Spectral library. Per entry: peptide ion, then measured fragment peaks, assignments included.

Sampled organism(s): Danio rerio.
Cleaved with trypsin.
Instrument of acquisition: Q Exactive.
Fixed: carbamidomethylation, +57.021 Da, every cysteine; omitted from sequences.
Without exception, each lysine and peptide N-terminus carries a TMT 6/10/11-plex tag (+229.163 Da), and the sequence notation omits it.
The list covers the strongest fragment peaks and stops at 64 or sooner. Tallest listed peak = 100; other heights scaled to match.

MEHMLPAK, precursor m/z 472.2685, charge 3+
• 490.254 → 100 b2
• 110.072 → 80 imm H
• 627.313 → 46 b3
• 376.276 → 35 y1
• 230.170 → 34 intact tag
• 544.366 → 33 y3
• 447.313 → 32 y2
• 599.319 → 30 a3
• 104.053 → 20 imm M
• 314.159 → 17 b3^2+
• 361.211 → 17 b1
• 300.163 → 14
• 462.259 → 13 a2
• 573.343 → 5
• 216.644 → 4
• 124.040 → 4
• 514.339 → 3
• 251.114 → 3
Assignment confidence: almost certain